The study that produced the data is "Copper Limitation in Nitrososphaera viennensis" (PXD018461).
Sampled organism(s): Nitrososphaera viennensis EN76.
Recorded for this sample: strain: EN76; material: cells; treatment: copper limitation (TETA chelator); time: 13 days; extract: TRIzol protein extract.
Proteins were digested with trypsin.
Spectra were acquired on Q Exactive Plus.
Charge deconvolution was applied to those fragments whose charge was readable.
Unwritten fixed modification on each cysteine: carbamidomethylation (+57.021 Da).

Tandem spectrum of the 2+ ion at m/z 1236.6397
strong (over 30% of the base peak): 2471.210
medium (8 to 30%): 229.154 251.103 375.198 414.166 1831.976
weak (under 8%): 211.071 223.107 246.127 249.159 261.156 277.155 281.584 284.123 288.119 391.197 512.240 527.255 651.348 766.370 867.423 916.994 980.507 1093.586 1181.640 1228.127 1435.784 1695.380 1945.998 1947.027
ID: SYYINPADIDKVLLTDYLNNK (0.99)
Explained intensity: 47%
Bonds covered: 12 of 20
Protein's organism: Nitrososphaera viennensis
Precursor neutral mass: 2471.265 Da
Order taken from the database: S1-Y2, P6-I9, D10-V12, Y17-L18, N20-K21
Peaks accounted for: 223.107: a2, 249.159: internal-YI-CO, 251.103: b2, 261.156: y2, 277.155: internal-YI, 284.123: internal-PAD, 375.198: y3, 391.197: internal-YIN, 414.166: b3, 527.255: b4, 651.348: y5, 766.370: y6, 867.423: y7, 980.507: y8, 1093.586: y9, 1228.127: prec-NH3²⁺, 1435.784: y12, 1831.976: y16, 1945.998: y17